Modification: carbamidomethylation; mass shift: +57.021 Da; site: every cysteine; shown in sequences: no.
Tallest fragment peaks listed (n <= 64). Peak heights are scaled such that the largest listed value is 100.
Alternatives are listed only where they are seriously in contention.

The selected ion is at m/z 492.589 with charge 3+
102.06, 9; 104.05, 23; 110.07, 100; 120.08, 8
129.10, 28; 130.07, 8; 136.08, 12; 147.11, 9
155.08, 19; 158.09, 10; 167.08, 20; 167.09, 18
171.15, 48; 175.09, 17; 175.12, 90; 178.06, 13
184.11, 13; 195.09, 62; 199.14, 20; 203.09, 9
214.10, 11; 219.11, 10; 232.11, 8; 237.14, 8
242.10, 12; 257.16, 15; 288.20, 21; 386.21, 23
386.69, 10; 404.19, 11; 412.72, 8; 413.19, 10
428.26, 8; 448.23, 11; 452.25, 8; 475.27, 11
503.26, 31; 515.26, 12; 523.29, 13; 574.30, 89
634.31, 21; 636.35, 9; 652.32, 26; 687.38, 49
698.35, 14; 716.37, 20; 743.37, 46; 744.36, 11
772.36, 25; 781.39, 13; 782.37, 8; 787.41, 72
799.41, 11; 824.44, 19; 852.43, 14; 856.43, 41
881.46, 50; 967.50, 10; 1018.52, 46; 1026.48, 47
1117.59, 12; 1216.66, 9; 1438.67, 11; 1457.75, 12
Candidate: QMVVHGHIAVNDR
Estimated confidence: almost certain
Mods: none | Monoisotopic mass: 1474.7463 Da | Share of listed intensity explained: 53% | Backbone bonds with an ion: 10 of 12 | Taxon: Streptomyces rimosus | Observed mass: 1474.745 Da
Labelled peaks: imm(M) = 104.05; imm(H) = 110.07; y1-NH3 = 158.09; int HG-CO = 167.09; int VV-CO = 171.15; y1 = 175.12; int HG = 195.09; int VV = 199.14; a2 = 232.11; int VH = 237.14; b2-H2O = 242.10; y3 = 404.19; y7²⁺ = 412.72; y4 = 503.26; y5 = 574.30; b6-H2O = 634.31; y6 = 687.38; b7-NH3 = 772.36; y7 = 824.44; y8 = 881.46; y9 = 1018.52; y10 = 1117.59; y11 = 1216.66

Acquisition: In terms of species, the sample is from Streptomyces rimosus subsp. rimosus. Sample details: material: cells. Proteins were subjected to digestion with trypsin. MS instrument: Q Exactive HF. Charge deconvolution was applied to those fragments whose charge was readable.